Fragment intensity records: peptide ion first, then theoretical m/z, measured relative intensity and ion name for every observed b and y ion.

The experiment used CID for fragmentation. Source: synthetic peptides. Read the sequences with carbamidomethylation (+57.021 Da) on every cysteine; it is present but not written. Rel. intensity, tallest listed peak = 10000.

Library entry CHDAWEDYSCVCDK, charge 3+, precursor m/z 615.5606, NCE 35
211.589[435] y3 2+
242.584[652] b4 2+
261.123[652] y4 2+
262.140[1087] y2
335.624[652] b5 2+
341.138[1522] y5 2+
384.654[2827] y6 2+
400.145[1957] b6 2+
413.124[435] b3
422.170[3696] y3
457.659[3479] b7 2+
466.186[3262] y7 2+
484.161[1957] b4
521.239[4783] y4
523.700[5000] y8 2+
539.190[9131] b8 2+
582.706[5220] b9 2+
588.221[3479] y9 2+
662.721[3044] b10 2+
670.240[1957] b5
681.269[7173] y5
712.256[4131] b11 2+
716.779[652] y11 2+
768.302[10000] y6
792.271[3044] b12 2+
799.283[2174] b6
842.822[652] y13 2+
849.785[5220] b13 2+
914.310[3262] b7
931.365[1957] y7
1046.392[1522] y8
1077.373[1522] b8
1164.405[217] b9

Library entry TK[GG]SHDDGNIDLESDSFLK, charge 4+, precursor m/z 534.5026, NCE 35
172.600[200] b2 2+
228.442[100] b5 3+
260.197[400] y2
284.646[100] b4 2+
285.791[100] b7 3+
323.806[200] b8 3+
342.159[200] b5 2+
344.193[200] b2
348.682[1801] y6 2+
361.500[200] b9 3+
399.672[3000] b6 2+
407.265[600] y3
413.203[1600] y7 2+
428.183[800] b7 2+
431.225[400] b3
437.537[2400] b11 3+
469.745[1801] y8 2+
480.551[5898] b12 3+
485.205[2900] b8 2+
494.297[1500] y4
509.562[2300] b13 3+
527.259[300] y9 2+
541.747[3000] b9 2+
547.904[300] b14 3+
568.284[300] b4
568.929[300] y15 3+
576.915[600] b15 3+
583.801[1600] y10 2+
597.939[400] y16 3+
599.260[10000] b10 2+
609.324[2100] y5
625.938[800] b16 3+
640.822[500] y11 2+
655.802[9199] b11 2+
663.633[1801] b17 3+
678.652[700] y17 3+
683.311[100] b5
696.356[7598] y6
720.323[2700] b12 2+
726.846[400] y13 2+
763.840[100] b13 2+
784.360[100] y14 2+
821.353[100] b14 2+
825.399[2100] y7
855.359[200] b7
938.483[900] y8

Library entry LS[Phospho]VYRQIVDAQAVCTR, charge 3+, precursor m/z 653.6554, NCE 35
268.136[200] y4 2+
276.167[600] y2
281.090[200] b2
303.655[100] y5 2+
350.165[100] b5 2+
367.684[700] y6 2+
403.203[500] y7 2+
414.194[600] b6 2+
436.197[5801] y3
460.716[600] y8 2+
470.736[800] b7 2+
510.251[800] y9 2+
520.270[2100] b8 2+
535.266[10000] y4
543.221[400] b4
566.793[400] y10 2+
577.784[2600] b9 2+
606.303[9502] y5
613.302[3000] b10 2+
677.332[3799] b11 2+
699.323[1500] b5
708.872[600] y12 2+
712.850[4299] b12 2+
734.361[4700] y6
762.385[1400] b13 2+
790.404[700] y13 2+
805.398[1500] y7
827.381[800] b6
839.938[400] y14 2+
842.400[1200] b14 2+
892.924[300] b15 2+
920.425[3799] y8
923.438[500] y15 2+
940.465[1200] b7
1019.494[1100] y9
1039.534[1300] b8
1154.561[400] b9
1225.598[400] b10

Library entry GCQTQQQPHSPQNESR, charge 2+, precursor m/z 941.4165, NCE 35
346.118[100] b3
391.194[200] y3
447.166[100] b4
477.723[100] y8 2+
505.237[500] y4
575.224[400] b5
654.308[200] y11 2+
703.283[800] b6
730.348[7998] y6
768.861[1000] y13 2+
817.380[4299] y7
831.341[1600] b7
832.890[600] y14 2+
912.906[300] y15 2+
928.394[100] b8
954.439[600] y8
1051.492[10000] y9
1065.453[2700] b9
1152.485[4600] b10
1179.550[1801] y10
1249.538[200] b11
1307.609[900] y11
1377.596[500] b12
1435.667[300] y12
1491.639[300] b13
1536.715[200] y13
1620.682[900] b14
1707.714[200] b15

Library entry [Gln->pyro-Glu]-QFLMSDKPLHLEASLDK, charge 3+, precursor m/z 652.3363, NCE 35
262.140[300] y2
372.192[3601] b3
375.224[200] y3
456.743[1500] y8 2+
462.256[600] y4
503.232[800] b4
513.285[200] y9 2+
522.265[300] b9 2+
533.293[1100] y5
561.811[1100] y10 2+
590.264[2200] b5
625.859[3799] y11 2+
662.336[1700] y6
683.372[1899] y12 2+
705.291[400] b6
711.858[800] b12 2+
726.888[10000] y13 2+
747.376[500] b13 2+
775.420[3799] y7
790.893[200] b14 2+
792.409[5000] y14 2+
833.386[200] b7
847.435[200] b15 2+
848.951[300] y15 2+
904.948[3899] b16 2+
912.479[700] y8
922.485[200] y16 2+
930.439[300] b8
1025.563[200] y9
1043.523[800] b9
1122.615[1300] y10
1180.582[200] b10

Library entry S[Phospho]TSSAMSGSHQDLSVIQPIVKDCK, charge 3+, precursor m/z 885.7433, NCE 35
269.053[200] b2
307.143[1899] y2
356.085[100] b3
422.170[600] y3
430.239[900] y7 2+
443.117[100] b4
494.268[200] y8 2+
507.173[100] b10 2+
514.154[100] b5
550.265[1200] y4
571.203[200] b11 2+
600.344[600] y10 2+
628.716[200] b12 2+
643.860[500] y11 2+
645.195[300] b6
649.334[600] y5
685.258[200] b13 2+
700.403[1200] y12 2+
728.774[700] b14 2+
732.227[400] b7
757.916[600] y13 2+
762.418[500] y6
778.308[800] b15 2+
789.248[100] b8
821.945[1500] y14 2+
834.850[300] b16 2+
859.471[10000] y7
876.281[700] b9
890.475[200] y15 2+
898.880[100] b17 2+
933.991[800] y16 2+
947.406[100] b18 2+
962.501[3301] y17 2+
987.529[1100] y8
1003.948[100] b19 2+
1006.018[2000] y18 2+
1013.339[100] b10
1053.482[200] b20 2+
1071.538[5098] y19 2+
1100.613[1801] y9
1107.056[3501] y20 2+
1117.530[1801] b21 2+
1141.398[400] b11
1150.572[2000] y21 2+
1175.043[1100] b22 2+
1194.088[300] y22 2+
1199.682[500] y10
1255.059[300] b23 2+
1256.425[400] b12
1286.714[400] y11
1369.509[200] b13
1399.798[200] y12
1456.541[200] b14
1555.609[200] b15
1668.693[200] b16
1796.752[300] b17

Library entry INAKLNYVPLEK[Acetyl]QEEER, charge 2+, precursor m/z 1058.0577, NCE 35
427.266[200] b4
433.204[100] y3
540.350[400] b5
654.393[300] b6
690.305[300] y5
817.457[600] b7
860.411[700] y6
908.976[500] y14 2+
916.525[2600] b8
944.494[600] y15 2+
989.453[400] y7
1001.516[200] y16 2+
1013.578[200] b9
1102.537[100] y8
1126.662[200] b10
1199.590[10000] y9
1255.704[300] b11
1298.659[2500] y10
1425.810[200] b12
1461.722[1000] y11
1575.765[1700] y12
1682.911[100] b14
1688.849[1000] y13
1940.996[200] b16